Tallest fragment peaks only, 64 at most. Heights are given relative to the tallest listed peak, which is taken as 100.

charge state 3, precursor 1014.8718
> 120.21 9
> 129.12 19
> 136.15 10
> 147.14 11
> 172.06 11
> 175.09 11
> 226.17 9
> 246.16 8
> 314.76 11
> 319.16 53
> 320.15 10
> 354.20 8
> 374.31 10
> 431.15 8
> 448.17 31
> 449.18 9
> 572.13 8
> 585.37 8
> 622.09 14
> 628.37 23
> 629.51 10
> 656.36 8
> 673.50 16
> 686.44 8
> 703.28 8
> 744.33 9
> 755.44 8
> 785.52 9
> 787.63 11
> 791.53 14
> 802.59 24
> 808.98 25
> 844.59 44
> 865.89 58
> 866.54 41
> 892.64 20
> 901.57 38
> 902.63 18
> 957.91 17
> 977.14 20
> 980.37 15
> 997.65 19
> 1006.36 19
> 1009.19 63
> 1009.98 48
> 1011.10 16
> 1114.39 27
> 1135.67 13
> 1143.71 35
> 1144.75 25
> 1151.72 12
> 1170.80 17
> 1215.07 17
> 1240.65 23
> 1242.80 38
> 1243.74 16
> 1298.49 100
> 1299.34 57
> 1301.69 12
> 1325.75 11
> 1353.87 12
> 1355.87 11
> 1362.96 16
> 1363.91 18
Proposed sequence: NGFEPASLKEEVGEEAIVELVENGKKVK (high, 99%)
Mods: none; Molecular formula: C134H220N34O46; Calculated mass: 3041.5921 Da; Cleavages seen: 17 of 27; Protein: Myosin-9 (Myh9, Q8VDD5); Precursor neutral mass: 3041.594 Da; Residues the ladder does not order: N1-G2, P5-S7, K9-V12, G13-E14, E19-L20, N23-K25
Labelled peaks:
y(24)^2	1298.49
precursor-H2O^3	1009.19
y(24)^3	865.89
b(3)	319.16
b(16)^2	844.59
y(11)	1242.80
y(8)	901.57
y(10)	1143.71
b(4)	448.17
y(20)^2	1114.39
b(15)^2	808.98
y(10) 13C	1144.75
y(7)	802.59
y(1)-H2O	129.12
y(9)-NH3	997.65
y(8) 13C	902.63
y(26)^3	957.91
y(21)^2	1170.80
y(25)^2	1362.96
y(11) 13C	1243.74
y(6)	673.50
y(11)^2	622.09
y(25)-H2O^2	1353.87
b(12)	1301.69
b(2)	172.06
y(1)	147.14
y(12)	1355.87
y(3)	374.31
F immonium	120.21
y(7)-NH3	785.52
b(4) 13C	449.18
b(14)^2	744.33
y(2)	246.16
b(4)-NH3	431.15
b(7)	703.28
y(10)^2	572.13

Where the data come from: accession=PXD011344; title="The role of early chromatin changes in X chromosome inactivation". Derived from Mus musculus. Experimental condition: strain: TX1072 female embryonic stem cell line or derived clone; material: embryonic stem cell nuclear extract; extract: anti-FLAG immunoprecipitation, on-bead digest. The peptides come from proteins digested with trypsin. The peptide ions were fragmented by HCD; the mass spectrometer was Orbitrap Fusion. The fragment scans are low resolution (about ±0.5 m/z).